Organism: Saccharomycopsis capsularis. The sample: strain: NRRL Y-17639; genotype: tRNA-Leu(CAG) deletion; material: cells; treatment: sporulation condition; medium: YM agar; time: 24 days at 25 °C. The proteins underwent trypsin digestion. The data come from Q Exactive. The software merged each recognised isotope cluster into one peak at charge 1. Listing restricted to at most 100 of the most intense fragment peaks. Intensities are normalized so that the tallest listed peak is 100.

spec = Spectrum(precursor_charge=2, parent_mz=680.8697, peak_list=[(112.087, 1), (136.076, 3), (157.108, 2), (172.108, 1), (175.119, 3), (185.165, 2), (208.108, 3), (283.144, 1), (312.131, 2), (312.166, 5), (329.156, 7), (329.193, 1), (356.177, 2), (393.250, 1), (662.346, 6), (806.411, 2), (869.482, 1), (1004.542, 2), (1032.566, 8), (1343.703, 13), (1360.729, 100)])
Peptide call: RGDIIGVTGYPGR
Probability correct: 0.90
Close rivals: none found
Modifications: none
Chemical formula: C59H97N19O18
Monoisotopic mass: 1359.7259 Da
Bond coverage: 5 of 12
Protein match: Lysine--tRNA ligase (DASC09_045030, A0AAV5QQV0)
Protein positions: 171-183
Neutral mass: 1359.725 Da
Order not fixed by the main ion series: R1-D3, G6-G9, P11-G12
Ions assigned: {"1360.729": "precursor", "329.156": "b3", "312.166": "y3-NH3", "136.076": "immonium Y", "175.119": "y1", "312.131": "b3-NH3", "806.411": "y8", "157.108": "y1-H2O", "329.193": "y3", "112.087": "immonium R-NH3", "869.482": "b9"}